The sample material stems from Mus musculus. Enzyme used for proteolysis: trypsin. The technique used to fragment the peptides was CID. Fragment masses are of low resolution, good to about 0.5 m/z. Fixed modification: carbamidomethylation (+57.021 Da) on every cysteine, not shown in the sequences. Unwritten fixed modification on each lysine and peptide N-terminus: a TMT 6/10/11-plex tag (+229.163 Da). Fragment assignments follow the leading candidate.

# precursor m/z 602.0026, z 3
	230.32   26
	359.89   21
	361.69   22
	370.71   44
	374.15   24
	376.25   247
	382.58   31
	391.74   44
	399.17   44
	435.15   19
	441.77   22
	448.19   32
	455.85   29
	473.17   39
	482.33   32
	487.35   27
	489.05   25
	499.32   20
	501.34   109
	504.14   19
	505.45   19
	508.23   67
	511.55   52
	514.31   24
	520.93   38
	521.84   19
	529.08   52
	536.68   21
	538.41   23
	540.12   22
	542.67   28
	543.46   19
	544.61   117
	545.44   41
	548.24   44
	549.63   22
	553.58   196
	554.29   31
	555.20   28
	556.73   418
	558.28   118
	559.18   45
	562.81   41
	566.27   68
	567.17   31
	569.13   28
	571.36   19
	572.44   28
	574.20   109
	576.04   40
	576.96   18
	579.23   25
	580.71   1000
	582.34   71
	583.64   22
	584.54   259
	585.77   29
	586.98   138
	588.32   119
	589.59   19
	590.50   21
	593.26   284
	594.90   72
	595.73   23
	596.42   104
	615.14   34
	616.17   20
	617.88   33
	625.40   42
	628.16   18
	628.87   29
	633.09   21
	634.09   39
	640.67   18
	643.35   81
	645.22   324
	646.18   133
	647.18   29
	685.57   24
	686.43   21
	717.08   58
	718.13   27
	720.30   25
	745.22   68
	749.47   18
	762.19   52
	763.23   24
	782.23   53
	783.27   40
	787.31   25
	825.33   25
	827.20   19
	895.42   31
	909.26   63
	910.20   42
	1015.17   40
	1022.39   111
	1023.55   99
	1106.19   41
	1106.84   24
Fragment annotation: 435.15 (y3) | 548.24 (y4) | 645.22 (y5) | 782.23 (y6) | 895.42 (y7) | 615.14 (b3) | 762.19 (b4) | 909.26 (b5) | 1022.39 (b6) | 580.71 (b7^2+) | 646.18 (y5 isotope) | 763.23 (b4 isotope) | 910.20 (b5 isotope)
Possible identities:
* WAQFFIHPLM[+15.9949]IR | 0.99
Chemical formula: C85[13C]4H131N20[15N]O17S
Error: +0.1 ppm
Explained intensity: 29%
Taxon: Mus musculus
Observed mass: 1802.986 Da
Stretches of unproven order: W1-Q3, M10-R12